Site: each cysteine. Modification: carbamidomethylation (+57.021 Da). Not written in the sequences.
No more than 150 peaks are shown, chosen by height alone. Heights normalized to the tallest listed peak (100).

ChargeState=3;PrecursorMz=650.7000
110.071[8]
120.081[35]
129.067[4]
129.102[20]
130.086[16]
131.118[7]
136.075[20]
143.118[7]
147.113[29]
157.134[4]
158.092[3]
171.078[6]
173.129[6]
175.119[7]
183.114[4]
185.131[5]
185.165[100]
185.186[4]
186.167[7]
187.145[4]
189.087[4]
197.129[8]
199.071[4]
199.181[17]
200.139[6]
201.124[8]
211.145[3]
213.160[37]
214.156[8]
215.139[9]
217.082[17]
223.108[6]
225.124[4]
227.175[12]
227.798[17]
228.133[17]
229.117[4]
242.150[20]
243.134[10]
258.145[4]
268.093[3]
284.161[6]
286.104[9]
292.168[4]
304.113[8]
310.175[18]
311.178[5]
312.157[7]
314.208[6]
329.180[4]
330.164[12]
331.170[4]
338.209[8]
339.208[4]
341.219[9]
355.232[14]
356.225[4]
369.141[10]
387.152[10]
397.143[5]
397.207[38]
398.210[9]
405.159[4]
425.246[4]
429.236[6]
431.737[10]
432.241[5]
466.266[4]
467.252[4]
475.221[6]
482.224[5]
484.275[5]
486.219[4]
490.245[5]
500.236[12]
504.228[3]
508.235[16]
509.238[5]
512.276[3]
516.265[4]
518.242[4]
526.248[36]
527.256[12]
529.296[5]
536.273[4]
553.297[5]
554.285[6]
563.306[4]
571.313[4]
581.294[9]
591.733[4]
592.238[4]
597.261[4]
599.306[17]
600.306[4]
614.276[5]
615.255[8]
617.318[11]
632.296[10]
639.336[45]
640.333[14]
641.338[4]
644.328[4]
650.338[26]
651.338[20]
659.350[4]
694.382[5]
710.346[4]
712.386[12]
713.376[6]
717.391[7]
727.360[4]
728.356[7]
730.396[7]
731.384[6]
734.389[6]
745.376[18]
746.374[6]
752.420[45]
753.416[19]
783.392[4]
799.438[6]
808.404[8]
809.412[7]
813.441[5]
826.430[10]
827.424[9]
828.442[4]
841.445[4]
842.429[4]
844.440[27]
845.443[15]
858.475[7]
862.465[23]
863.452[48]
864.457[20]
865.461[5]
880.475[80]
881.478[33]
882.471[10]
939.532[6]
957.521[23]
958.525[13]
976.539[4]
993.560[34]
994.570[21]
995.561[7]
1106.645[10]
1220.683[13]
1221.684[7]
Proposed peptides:
* VITDSTLNLIQLLESYK 99%
PTMs: none
Chemical formula: C88H148N20O29
Mass error: +3.1 ppm
Intensity explained: 68%
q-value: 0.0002
Protein: Tripartite motif-containing protein 16 (Trim16, Q99PP9)
Position in protein: 305-321
Identified fragments: 129.10 y1-H2O, 130.09 y1-NH3, 136.08 Y immonium, 147.11 y1, 171.08 internal ST-H2O, 185.17 a2, 186.17 a2 iso1, 187.15 internal IT-CO, 189.09 internal ST, 197.13 internal IT-H2O, 199.07 internal TD-H2O, 199.18 internal LI-CO, 200.14 internal LN-CO, 213.16 b2, 214.16 internal IQ-CO, 215.14 internal IT, 217.08 internal TD, 225.12 internal LE-H2O, 227.18 internal LI, 228.13 internal LN, 242.15 internal IQ, 243.13 internal LE, 286.10 internal TDS-H2O, 292.17 y2-H2O, 304.11 internal TDS, 310.18 y2, 311.18 y2 iso1, 312.16 internal ITD-H2O, 314.21 b3, 329.18 internal TLN, 330.16 internal ITD, 331.17 internal ITD iso1, 341.22 internal LNL, 355.23 internal LIQ, 397.21 y3, 398.21 y3 iso1, 405.16 internal TDST, 429.24 b4, 431.74 y7-H2O²⁺, 432.24 y7-H2O²⁺ iso1, 484.28 internal QLLE, 508.24 y4-H2O, 509.24 y4-H2O iso1, 516.27 b5, 526.25 y4, 527.26 y4 iso1, 599.31 b6-H2O, 600.31 b6-H2O iso1, 617.32 b6, 639.34 y5, 712.39 b7-H2O, 730.40 b7, 752.42 y6, 826.43 b8-H2O, 844.44 b8, 845.44 b8 iso1, 862.47 y7-H2O, 863.45 y7-NH3, 864.46 y7-NH3 iso1, 865.46 y7-NH3 iso2, 880.48 y7, 881.48 y7 iso1, 957.52 b9, 958.53 b9 iso1, 976.54 y8-NH3, 993.56 y8, 994.57 y8 iso1, 1106.65 y9, 1220.68 y10, 1221.68 y10 iso1

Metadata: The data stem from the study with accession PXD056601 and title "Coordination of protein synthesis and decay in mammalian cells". The sample was taken from Mus musculus. Digest: trypsin. The instrument was Orbitrap Exploris 480, and the fragmentation method was HCD.